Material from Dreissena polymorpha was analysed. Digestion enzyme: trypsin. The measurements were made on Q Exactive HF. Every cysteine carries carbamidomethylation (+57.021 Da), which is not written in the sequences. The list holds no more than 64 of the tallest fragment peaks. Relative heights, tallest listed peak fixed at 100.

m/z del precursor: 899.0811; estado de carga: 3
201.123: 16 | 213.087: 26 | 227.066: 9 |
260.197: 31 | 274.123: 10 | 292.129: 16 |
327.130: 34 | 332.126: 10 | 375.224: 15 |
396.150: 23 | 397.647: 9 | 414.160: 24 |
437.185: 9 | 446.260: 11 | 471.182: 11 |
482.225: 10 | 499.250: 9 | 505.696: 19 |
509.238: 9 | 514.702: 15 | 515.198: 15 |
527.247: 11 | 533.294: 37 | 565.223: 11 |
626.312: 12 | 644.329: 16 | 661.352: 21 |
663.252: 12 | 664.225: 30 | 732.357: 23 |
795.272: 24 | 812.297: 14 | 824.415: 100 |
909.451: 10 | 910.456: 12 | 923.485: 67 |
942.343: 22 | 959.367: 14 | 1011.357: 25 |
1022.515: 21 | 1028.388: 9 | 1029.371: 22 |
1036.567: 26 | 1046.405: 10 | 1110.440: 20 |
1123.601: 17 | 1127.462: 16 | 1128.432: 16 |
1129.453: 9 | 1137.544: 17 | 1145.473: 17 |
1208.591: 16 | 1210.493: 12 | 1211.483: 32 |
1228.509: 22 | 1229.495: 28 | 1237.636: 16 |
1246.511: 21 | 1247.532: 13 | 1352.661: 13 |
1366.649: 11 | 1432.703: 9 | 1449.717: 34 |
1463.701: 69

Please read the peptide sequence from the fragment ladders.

The precursor, m/z 899.0811 with charge state 3+, has neutral mass 2694.221 Da.

y ions, from the C-terminus, starting at water plus a proton (19.018):
y2 260.197: +241.179 = a gap that fits K + L/I (order open)
y3 375.224: +115.027 = D
y4 446.260: +71.036 = A
y5 533.294: +87.034 = S
y6 661.352: +128.058 = Q
y7 824.415: +163.063 = Y
y8 923.485: +99.070 = V
y9 1036.567: +113.082 = L/I
y10 1123.601: +87.034 = S
y11 1237.636: +114.035 = N
y12 1352.661: +115.025 = D
y13 1449.717: +97.056 = P
Interval from the last y ion to the full peptide (MH+): 1245.51 = a gap (residues unknown)

For the b series, read from the N-terminus and start from a proton (1.007):
b(n) 812.297: +811.290 = a gap (residues unknown)
b(n) 959.367: +147.070 = F
b(n) 1046.405: +87.038 = S
b(n) 1145.473: +99.068 = V
b(n) 1246.511: +101.038 = T

From these steps alone: [gap 811.290]FSVTPDNSLVYQSAD[gap 241.179]. Any L could be I.

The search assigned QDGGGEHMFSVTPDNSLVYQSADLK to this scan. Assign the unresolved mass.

811.290: QDGGGEHM, 811.292 by calculation
241.179: LK, 241.179 by calculation
Its calculated mass is 2694.223 Da, and the precursor gives 2694.221.

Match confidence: almost certain, 99%
Matched peaks: 201.12 is internal VT | 213.09 is internal PD | 227.07 is b(2)-17 | 260.20 is y(2) | 292.13 is internal YQ | 327.13 is internal PDN | 332.13 is b(7)-18^2 | 375.22 is y(3) | 397.65 is b(8)-18^2 | 414.16 is internal PDNS | 446.26 is y(4) | 471.18 is b(9)-18^2 | 514.70 is b(10)-18^2 | 527.25 is internal PDNSL | 533.29 is y(5) | 626.31 is internal PDNSLV | 644.33 is y(6)-17 | 661.35 is y(6) | 663.25 is b(7)-18 | 664.23 is b(7)-17 | 795.27 is b(8)-17 | 812.30 is b(8) | 824.42 is y(7) | 923.49 is y(8) | 942.34 is b(9)-17 | 959.37 is b(9) | 1028.39 is b(10)-18 | 1029.37 is b(10)-17 | 1036.57 is y(9) | 1046.41 is b(10) | 1123.60 is y(10) | 1127.46 is b(11)-18 | 1128.43 is b(11)-17 | 1145.47 is b(11) | 1228.51 is b(12)-18 | 1229.50 is b(12)-17 | 1237.64 is y(11) | 1246.51 is b(12) | 1352.66 is y(12) | 1432.70 is y(13)-17 | 1449.72 is y(13)